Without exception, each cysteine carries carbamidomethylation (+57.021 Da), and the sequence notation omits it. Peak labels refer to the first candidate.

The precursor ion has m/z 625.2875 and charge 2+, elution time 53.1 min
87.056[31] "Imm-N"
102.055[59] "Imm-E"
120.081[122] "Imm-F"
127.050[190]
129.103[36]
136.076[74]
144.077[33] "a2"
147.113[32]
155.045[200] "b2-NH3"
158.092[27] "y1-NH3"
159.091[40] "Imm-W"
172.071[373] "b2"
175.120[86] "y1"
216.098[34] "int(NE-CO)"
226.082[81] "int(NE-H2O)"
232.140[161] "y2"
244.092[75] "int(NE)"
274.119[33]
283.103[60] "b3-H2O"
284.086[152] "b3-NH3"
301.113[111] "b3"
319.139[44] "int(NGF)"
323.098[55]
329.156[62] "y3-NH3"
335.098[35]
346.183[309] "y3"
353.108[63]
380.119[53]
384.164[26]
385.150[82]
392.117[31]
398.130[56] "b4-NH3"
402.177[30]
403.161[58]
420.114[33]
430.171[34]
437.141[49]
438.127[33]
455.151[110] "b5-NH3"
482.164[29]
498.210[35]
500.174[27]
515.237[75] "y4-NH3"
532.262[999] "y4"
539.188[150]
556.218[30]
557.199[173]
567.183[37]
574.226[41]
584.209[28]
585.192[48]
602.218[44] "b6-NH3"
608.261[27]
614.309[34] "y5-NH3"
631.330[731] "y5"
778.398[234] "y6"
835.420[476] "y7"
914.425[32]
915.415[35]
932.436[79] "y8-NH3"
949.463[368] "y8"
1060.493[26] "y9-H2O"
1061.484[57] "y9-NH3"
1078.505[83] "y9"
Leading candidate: GNENGFVWNGR [99%]
Formula: C54H76N18O17; Calculated mass: 1248.5636 Da; Matched intensity: 77%; Backbone bonds with an ion: 9 of 10; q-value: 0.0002; Protein match: TonB-dependent receptor (PBR_1563, D8DTX7); Residues: 263-273; Taxon: Segatella baroniae; Residues the ladder does not order: G1-N2

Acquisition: The sample is from Segatella baroniae B14. The sample: strain: B14; material: cells; medium: M2-B. Enzyme: trypsin. Fragmentation was carried out by HCD, with Q Exactive HF as the instrument.